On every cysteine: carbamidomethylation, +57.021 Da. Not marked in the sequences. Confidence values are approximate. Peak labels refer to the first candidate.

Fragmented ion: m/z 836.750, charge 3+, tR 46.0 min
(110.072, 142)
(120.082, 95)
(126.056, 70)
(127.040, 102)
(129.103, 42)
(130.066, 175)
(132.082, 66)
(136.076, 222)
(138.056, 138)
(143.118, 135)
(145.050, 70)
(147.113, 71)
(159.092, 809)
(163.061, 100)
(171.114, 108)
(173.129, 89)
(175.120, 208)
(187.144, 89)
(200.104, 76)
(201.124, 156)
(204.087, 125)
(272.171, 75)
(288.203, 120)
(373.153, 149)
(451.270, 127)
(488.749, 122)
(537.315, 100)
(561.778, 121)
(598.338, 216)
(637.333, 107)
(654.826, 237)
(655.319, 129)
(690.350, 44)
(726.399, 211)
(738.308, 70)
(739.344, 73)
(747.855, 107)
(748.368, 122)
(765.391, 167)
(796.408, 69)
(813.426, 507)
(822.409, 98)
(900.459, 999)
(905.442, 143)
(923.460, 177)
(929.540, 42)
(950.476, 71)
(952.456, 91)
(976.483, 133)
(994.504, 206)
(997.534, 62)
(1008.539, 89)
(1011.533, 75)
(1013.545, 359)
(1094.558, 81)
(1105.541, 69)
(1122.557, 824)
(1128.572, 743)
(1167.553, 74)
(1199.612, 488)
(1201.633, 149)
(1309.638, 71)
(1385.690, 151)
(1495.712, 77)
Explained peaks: 175.120 = y1 +R | 288.203 = y2 +L | 451.270 = y3 +Y | 598.338 = y4 +F | 726.399 = y5 +Q | 813.426 = y6 +S | 900.459 = y7 +S | 1013.545 = y8 +L | 1128.572 = y9 +D | 1199.612 = y10 +A | 1385.690 = y11 +W | 171.114 = b2 +AV | 637.333 = b6 | 765.391 = b7 +Q | 822.409 = b8 +G | 923.460 = b9 +T | 994.504 = b10 +A | 1122.557 = b11 +Q | 561.778 = b11^2 | 654.826 = b12^2 +W | 747.855 = b14^2 +AD | 796.408 = y6-17 | 748.368 = b7-17 | 905.442 = b9-18 | 976.483 = b10-18 | 488.749 = b10-18^2 | 1105.541 = b11-17 | 739.344 = b14-17^2 | 143.118 = a2 | 1094.558 = a11 | 173.129 = int. VT-28 | 200.104 = int. AQ | 201.124 = int. VT | 373.153 = int. WAD | 110.072 = imm. H | 120.082 = imm. F | 136.076 = imm. Y | 159.092 = imm. W
Interpretation: AVTLHDQGTAQWADLSSQFYLR at M+1 - probable
PTMs: none | Formula: C112H167N31O35 | Order not shown by the fragments: A1-V2, T3-D6

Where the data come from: Species of origin: Homo sapiens. Cleavage enzyme: trypsin. Fragmentation was carried out by HCD.